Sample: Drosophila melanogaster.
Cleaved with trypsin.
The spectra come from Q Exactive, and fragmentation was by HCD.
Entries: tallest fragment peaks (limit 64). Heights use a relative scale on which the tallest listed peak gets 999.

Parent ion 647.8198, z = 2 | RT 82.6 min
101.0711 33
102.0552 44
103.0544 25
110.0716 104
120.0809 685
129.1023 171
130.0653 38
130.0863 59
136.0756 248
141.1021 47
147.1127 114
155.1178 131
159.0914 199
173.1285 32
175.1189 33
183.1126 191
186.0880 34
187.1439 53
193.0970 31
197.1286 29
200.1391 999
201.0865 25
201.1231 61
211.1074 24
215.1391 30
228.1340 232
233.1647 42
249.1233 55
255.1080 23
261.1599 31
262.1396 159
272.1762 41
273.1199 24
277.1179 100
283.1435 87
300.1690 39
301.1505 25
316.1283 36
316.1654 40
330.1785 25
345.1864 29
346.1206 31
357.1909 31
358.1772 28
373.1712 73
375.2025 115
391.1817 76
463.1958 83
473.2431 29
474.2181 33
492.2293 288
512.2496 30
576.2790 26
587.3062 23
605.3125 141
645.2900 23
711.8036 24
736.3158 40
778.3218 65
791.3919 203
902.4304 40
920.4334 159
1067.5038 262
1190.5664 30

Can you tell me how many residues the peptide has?
10 amino acid residues.

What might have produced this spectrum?
NLFEWLTEDK
Match confidence: 99%
Alternatives: n/a

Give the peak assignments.
102.0552 imm E
120.0809 imm F
129.1023 y1-H2O
130.0863 y1-NH3
147.1127 y1
159.0914 imm W
187.1439 internal LT-CO
197.1286 internal LT-H2O
200.1391 a2
211.1074 b2-NH3
215.1391 internal LT
228.1340 b2
233.1647 internal LF-CO
249.1233 internal FE-CO
261.1599 internal LF
262.1396 y2
272.1762 internal WL-CO
277.1179 internal FE
300.1690 internal WL
316.1283 internal EW
357.1909 b3-H2O
358.1772 b3-NH3
373.1712 y3-H2O
375.2025 b3
391.1817 y3
463.1958 internal FEW
474.2181 y4-H2O
492.2293 y4
576.2790 internal LFEW
587.3062 y5-H2O
605.3125 y5
791.3919 y6
902.4304 y7-H2O
920.4334 y7
1067.5038 y8

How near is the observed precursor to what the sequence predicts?
Taking 647.8193 as the calculated m/z, the error equals +0.7 ppm.

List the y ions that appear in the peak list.
y1, y2, y3, y4, y5, y6, y7 and y8.

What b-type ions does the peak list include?
b2 and b3.

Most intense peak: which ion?
Identity of m/z 200.1391: a2 - the first 2 residues (NL), charge 1+, minus CO.